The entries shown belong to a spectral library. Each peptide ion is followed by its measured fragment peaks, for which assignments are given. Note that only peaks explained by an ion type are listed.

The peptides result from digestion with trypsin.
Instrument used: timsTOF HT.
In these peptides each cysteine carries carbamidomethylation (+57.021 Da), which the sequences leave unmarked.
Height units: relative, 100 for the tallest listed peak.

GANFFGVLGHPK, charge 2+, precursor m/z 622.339
234.124	4	int NF-CO
243.109	5	b_3
244.164	6	y_2
262.120	2	int NF
308.173	2	int LGH
362.183	13	a_4
363.214	2	y_3-H2O
381.224	5	y_3
390.179	14	b_4
407.238	2	int VLGH
409.185	4	int NFF
438.245	16	y_4
509.250	4	a_5
520.221	3	b_5-NH3
537.245	4	b_5
551.332	28	y_5
558.302	3	y_10(2+)
577.238	4	b_6-NH3
594.269	3	b_6
650.400	12	y_6
707.421	100	y_7
854.489	85	y_8
972.505	2	a_10
1000.503	4	b_10
1001.553	19	y_9
1098.568	2	y_10-NH3
1115.598	2	y_10
1243.662	20	precursor
Conf.: 99%